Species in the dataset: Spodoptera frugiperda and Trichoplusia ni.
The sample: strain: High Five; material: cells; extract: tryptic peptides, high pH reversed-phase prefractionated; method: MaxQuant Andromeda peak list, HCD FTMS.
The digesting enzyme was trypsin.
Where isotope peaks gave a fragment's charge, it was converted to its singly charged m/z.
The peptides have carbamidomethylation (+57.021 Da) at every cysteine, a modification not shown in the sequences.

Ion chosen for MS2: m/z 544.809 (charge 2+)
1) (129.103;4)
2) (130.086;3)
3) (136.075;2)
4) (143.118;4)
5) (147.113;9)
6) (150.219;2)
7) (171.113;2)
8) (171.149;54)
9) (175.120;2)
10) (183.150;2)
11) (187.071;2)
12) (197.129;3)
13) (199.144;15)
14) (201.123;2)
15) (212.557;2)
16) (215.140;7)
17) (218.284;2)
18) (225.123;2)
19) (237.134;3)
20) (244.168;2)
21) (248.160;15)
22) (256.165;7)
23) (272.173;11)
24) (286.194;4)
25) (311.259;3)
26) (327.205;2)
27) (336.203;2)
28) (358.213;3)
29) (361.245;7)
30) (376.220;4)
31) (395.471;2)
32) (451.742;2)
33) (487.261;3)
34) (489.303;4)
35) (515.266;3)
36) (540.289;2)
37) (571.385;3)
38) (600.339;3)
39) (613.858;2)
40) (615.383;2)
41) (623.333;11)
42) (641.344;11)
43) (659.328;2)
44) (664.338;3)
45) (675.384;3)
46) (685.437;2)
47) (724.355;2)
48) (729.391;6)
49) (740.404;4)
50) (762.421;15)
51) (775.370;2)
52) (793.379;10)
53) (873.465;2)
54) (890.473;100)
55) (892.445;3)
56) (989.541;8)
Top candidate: VVGASWLQTK, very high, 99%
PTMs: none
Elemental formula: C50H81N13O14
Monoisotopic mass: 1087.6026 Da
Backbone bonds with an ion: 9 of 9
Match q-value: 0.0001
Residues whose order the peaks leave open: none
Ions assigned:
890.473,y8
171.149,a2
199.144,b2
762.421,y6
248.160,y2
147.113,y1
989.541,y9
256.165,b3
129.103,y1-H2O
489.303,y4
376.220,y3
675.384,y5
130.086,y1-NH3
358.213,y3-H2O
327.205,b4